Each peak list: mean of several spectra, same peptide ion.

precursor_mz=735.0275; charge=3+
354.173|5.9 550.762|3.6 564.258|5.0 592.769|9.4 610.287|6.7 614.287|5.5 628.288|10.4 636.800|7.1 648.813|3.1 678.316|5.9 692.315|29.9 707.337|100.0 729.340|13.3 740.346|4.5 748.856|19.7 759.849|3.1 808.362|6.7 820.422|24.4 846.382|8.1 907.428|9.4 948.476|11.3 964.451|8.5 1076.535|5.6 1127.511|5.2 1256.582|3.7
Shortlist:
1. FSNHPPQVGYGAQLPQSGYR (90%)
Modifications: none
Theoretical neutral mass: 2202.0606 Da
Intensity explained: 88%
Bonds covered: 9 of 19
Order not shown by the fragments: F1-Q7, Q16-R20
Peak labels: 354.17 is y6^2+, 564.26 is b10^2+, 592.77 is b11^2+, 610.29 is y5, 628.29 is b12^2+, 648.81 is y12^2+, 692.32 is b13^2+, 707.34 is y6, 729.34 is precursor-NH3^3+, 740.35 is b14-NH3^2+, 748.86 is b14^2+, 808.36 is b7, 820.42 is y7, 907.43 is b8, 948.48 is y8, 964.45 is b9, 1076.54 is y10, 1127.51 is b10

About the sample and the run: Taxonomy: Zea mays. Fragmentation = CID.